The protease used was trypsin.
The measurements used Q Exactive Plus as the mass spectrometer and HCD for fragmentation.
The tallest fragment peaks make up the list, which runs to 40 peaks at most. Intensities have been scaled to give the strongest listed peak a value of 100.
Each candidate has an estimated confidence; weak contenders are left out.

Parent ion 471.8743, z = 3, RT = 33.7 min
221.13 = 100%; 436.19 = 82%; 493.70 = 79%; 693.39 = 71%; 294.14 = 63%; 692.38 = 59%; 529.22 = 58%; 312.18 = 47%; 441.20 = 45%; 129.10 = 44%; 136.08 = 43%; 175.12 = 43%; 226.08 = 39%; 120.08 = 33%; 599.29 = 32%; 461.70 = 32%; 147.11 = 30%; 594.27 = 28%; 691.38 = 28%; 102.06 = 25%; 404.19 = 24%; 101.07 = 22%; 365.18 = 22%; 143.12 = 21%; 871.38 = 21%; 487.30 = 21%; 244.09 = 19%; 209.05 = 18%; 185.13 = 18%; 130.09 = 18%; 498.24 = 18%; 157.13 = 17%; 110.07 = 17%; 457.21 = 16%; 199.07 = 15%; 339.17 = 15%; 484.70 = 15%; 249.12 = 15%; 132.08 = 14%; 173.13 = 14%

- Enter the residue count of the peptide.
  12 residues in total.

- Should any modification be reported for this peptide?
  Yes, it carries oxidation on M10.

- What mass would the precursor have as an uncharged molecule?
  1412.601 Da; that is (m/z − 1.00728) times 3.

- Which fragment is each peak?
  y1 +K 147.11
y3 +M(ox)Y 457.21
y4 +H 594.27
y7 +GGY 871.38
y7 2+ 436.19
y8 2+ +D 493.70
y9 2+ +A 529.22
b2 +EN 244.09
y1-H2O 129.10
y1-NH3 130.09
y7-CH4SO 2+ 404.19
y8-CH4SO 2+ 461.70
y8-H2O 2+ 484.70
b2-H2O 226.08
b3-H2O 339.17
a1 102.06
imm. H 110.07
imm. Y 136.08

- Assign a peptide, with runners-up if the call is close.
  ENLADGGYHM(ox)YK
Estimated confidence: confident

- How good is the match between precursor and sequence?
  The m/z calculates to 471.8750, so the error is -1.4 ppm.

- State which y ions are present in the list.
  y1, y3, y4, y7, y8 and y9.

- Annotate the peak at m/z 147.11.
  Assignment for m/z 147.11: y1, i.e. the last residue (K), charge 1+.

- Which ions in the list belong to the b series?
  b2.